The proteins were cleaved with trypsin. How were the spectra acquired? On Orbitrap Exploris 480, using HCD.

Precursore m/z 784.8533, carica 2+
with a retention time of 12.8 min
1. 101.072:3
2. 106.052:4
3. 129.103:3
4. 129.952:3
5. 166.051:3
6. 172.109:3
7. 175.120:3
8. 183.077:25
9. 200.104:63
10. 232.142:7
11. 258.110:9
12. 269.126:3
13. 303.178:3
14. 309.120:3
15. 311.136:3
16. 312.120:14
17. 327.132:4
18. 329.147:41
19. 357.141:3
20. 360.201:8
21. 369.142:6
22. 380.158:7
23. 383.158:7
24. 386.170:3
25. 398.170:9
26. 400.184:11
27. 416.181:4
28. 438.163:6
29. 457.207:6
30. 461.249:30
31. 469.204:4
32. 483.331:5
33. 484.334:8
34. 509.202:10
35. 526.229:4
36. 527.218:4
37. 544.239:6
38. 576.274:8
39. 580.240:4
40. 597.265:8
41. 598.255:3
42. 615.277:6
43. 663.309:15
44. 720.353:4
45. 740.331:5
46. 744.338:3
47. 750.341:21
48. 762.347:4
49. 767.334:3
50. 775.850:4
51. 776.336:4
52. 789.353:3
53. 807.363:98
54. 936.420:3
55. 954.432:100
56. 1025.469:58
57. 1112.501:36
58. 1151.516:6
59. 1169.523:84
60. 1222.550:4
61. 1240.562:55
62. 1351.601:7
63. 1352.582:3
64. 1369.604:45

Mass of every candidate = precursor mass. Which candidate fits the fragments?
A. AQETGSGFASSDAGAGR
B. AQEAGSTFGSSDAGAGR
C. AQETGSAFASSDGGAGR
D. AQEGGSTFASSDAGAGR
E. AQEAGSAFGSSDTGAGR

The peptide is AQEAGSAFGSSDTGAGR (E).

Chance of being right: 0.99
Peak assignments: {"Imm-Q": 101.07, "a2": 172.11, "y1": 175.12, "b2-NH3": 183.08, "b2": 200.10, "y2": 232.14, "internal QE": 258.11, "y3": 303.18, "b3-H2O": 311.14, "b3-NH3": 312.12, "b3": 329.15, "y4": 360.20, "b4-NH3": 383.16, "internal QEAG": 386.17, "b4": 400.18, "b5": 457.21, "y5": 461.25, "y10-NH3²⁺": 469.20, "b6-H2O": 526.23, "b6": 544.24, "y6": 576.27, "b7-H2O": 597.27, "b7-NH3": 598.26, "b7": 615.28, "y7": 663.31, "y16-H2O²⁺": 740.33, "b8-H2O": 744.34, "y8": 750.34, "b8": 762.35, "prec-H2O²⁺": 775.85, "prec-NH3²⁺": 776.34, "y9-H2O": 789.35, "y9": 807.36, "y10-H2O": 936.42, "y10": 954.43, "y11": 1025.47, "y12": 1112.50, "y13-H2O": 1151.52, "y13": 1169.52, "y14-H2O": 1222.55, "y14": 1240.56, "y15-H2O": 1351.60, "y15-NH3": 1352.58, "y15": 1369.60}